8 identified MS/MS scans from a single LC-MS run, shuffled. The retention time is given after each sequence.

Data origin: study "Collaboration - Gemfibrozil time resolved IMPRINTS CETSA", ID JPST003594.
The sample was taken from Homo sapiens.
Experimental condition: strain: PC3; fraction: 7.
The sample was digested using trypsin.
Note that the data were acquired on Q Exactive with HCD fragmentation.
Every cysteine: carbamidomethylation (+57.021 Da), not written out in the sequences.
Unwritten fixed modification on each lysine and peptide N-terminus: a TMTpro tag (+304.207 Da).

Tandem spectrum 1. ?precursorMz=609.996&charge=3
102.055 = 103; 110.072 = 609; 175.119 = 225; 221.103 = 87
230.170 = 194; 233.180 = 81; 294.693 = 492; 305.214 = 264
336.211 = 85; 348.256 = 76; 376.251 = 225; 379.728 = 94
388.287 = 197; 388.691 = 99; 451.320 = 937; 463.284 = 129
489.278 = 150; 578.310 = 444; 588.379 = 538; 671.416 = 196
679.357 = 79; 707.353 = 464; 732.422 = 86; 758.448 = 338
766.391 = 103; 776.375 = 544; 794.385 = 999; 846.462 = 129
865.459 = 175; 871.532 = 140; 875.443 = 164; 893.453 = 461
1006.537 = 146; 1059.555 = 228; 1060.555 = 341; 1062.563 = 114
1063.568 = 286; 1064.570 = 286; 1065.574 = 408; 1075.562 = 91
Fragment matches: 451.320: y1+ +K, 588.379: y2+ +H, 294.693: y2++, 376.251: b1+ +A, 463.284: b2+ +S, 578.310: b3+ +D, 707.353: b4+ +E, 794.385: b5+ +S, 893.453: b6+ +V, 1006.537: b7+ +L, 671.416: y3-CH4SO+, 758.448: y4-CH4SO+, 871.532: y5-CH4SO+, 776.375: b5-H2O+, 875.443: b6-H2O+, 1075.562: b8-H2O+, 348.256: a1+, 679.357: a4+, 766.391: a5+, 865.459: a6+, 102.055: imm(E), 110.072: imm(H), 305.214: intact tag
Hits: {"ASDESVLSM[+15.9949]HK": "very strong, 99%"}
Eluted at 35.9 min

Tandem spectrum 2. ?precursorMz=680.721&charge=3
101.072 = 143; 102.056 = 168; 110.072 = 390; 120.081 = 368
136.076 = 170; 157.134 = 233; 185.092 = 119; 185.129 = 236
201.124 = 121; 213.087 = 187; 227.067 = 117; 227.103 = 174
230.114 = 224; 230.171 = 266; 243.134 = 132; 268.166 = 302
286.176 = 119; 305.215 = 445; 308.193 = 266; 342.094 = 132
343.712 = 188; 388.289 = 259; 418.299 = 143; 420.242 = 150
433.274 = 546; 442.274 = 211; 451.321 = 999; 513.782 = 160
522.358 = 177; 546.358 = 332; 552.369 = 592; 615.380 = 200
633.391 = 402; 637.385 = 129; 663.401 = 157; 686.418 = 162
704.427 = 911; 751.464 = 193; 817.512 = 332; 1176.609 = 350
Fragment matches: 451.321: y1+ +K, 552.369: y2+ +T, 751.464: y4+ +AQ, 433.274: b1+ +Q, 546.358: b2+ +I, 633.391: b3+ +S, 704.427: b4+ +A, 817.512: b5+ +L, 1176.609: b8+ +EDD, 663.401: y3-NH3+, 615.380: b3-H2O+, 686.418: b4-H2O+, 157.134: int(AL-CO), 185.129: int(AL), 201.124: int(IS), 230.114: int(QT), 243.134: int(LE), 101.072: imm(Q), 102.056: imm(E), 305.215: intact tag
Hits: {"QISALEDDLAQTK": "very strong, 99%"}
Eluted at 57.7 min

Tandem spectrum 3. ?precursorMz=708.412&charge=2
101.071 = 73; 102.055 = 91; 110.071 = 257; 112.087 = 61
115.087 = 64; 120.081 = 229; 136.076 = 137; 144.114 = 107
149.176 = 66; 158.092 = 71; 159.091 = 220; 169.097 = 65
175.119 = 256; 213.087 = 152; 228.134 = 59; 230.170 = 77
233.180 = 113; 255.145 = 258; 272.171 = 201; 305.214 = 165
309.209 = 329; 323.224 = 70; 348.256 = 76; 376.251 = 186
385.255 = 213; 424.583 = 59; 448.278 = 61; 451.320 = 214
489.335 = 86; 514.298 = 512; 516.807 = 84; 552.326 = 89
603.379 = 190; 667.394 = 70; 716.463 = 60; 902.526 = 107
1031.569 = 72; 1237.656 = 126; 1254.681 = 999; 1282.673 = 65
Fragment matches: 175.119: y1+ +R, 272.171: y2+ +P, 385.255: y3+ +L, 514.298: y4+ +E, 376.251: b1+ +A, 489.335: b2+ +I, 603.379: b3+ +N, 716.463: b4+ +I, 902.526: b6+ +AD, 1031.569: b7+ +E, 158.092: y1-NH3+, 255.145: y2-NH3+, 348.256: a1+, 102.055: imm(E), 112.087: imm(R-NH3), 305.214: intact tag
Hits: {"AINIADELPR": "very strong, 99%"}
Eluted at 54.4 min

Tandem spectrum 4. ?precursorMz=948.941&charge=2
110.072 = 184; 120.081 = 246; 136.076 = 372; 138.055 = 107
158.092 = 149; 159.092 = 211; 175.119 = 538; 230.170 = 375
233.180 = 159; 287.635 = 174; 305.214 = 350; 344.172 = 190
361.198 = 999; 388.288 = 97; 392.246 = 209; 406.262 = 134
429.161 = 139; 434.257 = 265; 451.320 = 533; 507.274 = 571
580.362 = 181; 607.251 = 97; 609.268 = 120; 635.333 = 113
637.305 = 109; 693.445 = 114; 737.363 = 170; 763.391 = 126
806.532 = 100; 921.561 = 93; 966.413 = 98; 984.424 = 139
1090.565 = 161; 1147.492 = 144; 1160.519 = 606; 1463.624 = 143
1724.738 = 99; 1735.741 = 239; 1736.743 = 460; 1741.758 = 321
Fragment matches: 175.119: y1+ +R, 361.198: y2+ +W, 637.305: y4+ +FE, 1160.519: y8+, 1463.624: y11+ +TSD, 434.257: b1+ +E, 737.363: b4+ +TSD, 984.424: b6+ +CS, 1147.492: b7+ +Y, 158.092: y1-NH3+, 344.172: y2-NH3+, 966.413: b6-H2O+, 406.262: a1+, 120.081: imm(F), 136.076: imm(Y), 159.092: imm(W), 305.214: intact tag
Hits: {"ETSDCSYLFEWR": "very strong, 99%"}
Eluted at 60.3 min

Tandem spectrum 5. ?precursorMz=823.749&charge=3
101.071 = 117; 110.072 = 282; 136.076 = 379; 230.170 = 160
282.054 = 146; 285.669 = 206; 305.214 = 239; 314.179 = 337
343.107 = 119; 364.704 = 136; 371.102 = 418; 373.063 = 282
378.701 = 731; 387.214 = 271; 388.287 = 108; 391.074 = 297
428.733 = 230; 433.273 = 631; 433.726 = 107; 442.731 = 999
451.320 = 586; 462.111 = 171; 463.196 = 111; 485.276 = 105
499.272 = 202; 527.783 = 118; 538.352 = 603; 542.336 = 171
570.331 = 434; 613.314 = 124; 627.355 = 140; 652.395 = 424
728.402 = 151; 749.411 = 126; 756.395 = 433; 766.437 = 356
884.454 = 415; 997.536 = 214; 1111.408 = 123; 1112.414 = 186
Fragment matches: 451.320: y1+ +K, 538.352: y2+ +S, 652.395: y3+ +N, 766.437: y4+ +N, 433.273: b1+ +Q, 570.331: b2+ +H, 285.669: b2++, 627.355: b3+ +G, 314.179: b3++, 756.395: b4+ +E, 378.701: b4++, 884.454: b5+ +Q, 442.731: b5++, 997.536: b6+ +L, 499.272: b6++, 527.783: b7++ +G, 613.314: b10++ +GGG, 749.411: y4-NH3+, 433.726: b5-H2O++, 542.336: a2+, 728.402: a4+, 101.071: imm(Q), 110.072: imm(H), 136.076: imm(Y), 305.214: intact tag
Hits: {"QHGEQLGGGGSGGGGYNNSK": "very strong, 99%"}
Eluted at 28.1 min

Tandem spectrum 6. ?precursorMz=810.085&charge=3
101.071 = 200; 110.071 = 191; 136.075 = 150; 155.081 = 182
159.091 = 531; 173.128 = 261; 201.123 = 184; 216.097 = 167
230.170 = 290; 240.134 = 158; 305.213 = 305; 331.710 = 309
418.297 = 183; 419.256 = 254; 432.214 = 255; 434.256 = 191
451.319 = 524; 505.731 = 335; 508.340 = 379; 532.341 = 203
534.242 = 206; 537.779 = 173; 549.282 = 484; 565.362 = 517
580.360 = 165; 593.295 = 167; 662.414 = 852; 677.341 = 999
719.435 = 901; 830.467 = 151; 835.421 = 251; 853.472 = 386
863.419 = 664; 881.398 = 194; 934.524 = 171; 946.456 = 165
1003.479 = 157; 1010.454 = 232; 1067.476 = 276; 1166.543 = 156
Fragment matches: 451.319: y1+ +K, 508.340: y2+ +G, 565.362: y3+ +G, 662.414: y4+ +P, 331.710: y4++, 719.435: y5+ +G, 934.524: y7+ +SQ, 434.256: b1+ +E, 549.282: b2+ +D, 677.341: b3+ +Q, 863.419: b4+ +W, 1010.454: b5+ +M[+15.9949], 1067.476: b6+ +G, 1166.543: b7+ +V, 830.467: y6-NH3+, 946.456: b5-CH4SO+, 1003.479: b6-CH4SO+, 835.421: a4+, 155.081: int(GP), 173.128: int(VT-CO), 201.123: int(VT), 216.097: int(QS), 101.071: imm(Q), 159.091: imm(W), 305.213: intact tag
Hits: {"EDQWM[+15.9949]GVTVQSQGPGGK": "very strong, 99%"}
Eluted at 48.4 min

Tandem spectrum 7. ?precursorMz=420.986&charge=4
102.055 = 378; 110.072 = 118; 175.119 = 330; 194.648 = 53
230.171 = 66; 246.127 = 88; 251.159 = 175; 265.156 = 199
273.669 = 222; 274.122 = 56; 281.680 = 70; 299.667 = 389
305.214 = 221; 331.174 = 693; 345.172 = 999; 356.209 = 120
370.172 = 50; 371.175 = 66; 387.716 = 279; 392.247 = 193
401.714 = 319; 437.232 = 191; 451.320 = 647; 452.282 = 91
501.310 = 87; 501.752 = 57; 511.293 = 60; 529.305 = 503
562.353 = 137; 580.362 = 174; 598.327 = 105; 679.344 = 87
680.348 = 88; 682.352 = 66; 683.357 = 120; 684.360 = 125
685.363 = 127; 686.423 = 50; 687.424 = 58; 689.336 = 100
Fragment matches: 451.320: y1+ +K, 580.362: y2+ +E, 392.247: b1+ +S, 529.305: b2+ +H, 265.156: b2++, 689.336: b3+ +C, 345.172: b3++, 401.714: b4++ +I, 437.232: b5++ +A, 501.752: b6++ +E, 562.353: y2-H2O+, 281.680: y2-H2O++, 511.293: b2-H2O+, 501.310: a2+, 246.127: int(CI-CO), 274.122: int(CI), 102.055: imm(E), 110.072: imm(H), 305.214: intact tag
Hits: {"SHCIAEVEK": "very strong, 99%"}
Eluted at 33.1 min

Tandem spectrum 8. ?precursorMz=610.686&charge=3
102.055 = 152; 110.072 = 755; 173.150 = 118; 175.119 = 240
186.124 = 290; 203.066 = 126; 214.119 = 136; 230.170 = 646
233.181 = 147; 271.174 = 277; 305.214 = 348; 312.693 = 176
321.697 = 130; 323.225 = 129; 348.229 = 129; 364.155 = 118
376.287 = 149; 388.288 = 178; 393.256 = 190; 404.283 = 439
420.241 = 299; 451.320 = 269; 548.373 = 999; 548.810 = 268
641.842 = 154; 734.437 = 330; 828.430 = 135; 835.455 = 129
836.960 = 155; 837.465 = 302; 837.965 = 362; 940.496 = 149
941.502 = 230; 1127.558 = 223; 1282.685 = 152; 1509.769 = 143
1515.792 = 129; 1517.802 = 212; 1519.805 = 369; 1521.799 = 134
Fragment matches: 451.320: y1+ +K, 548.373: y2+ +P, 734.437: y4+ +GE, 420.241: b1+ +D, 548.810: b4++ +KED, 1282.685: b6+ +GE, 641.842: b6++, 102.055: imm(E), 305.214: intact tag
Hits: {"DKEDGEPK": "very strong, 98%"}
Eluted at 30.7 min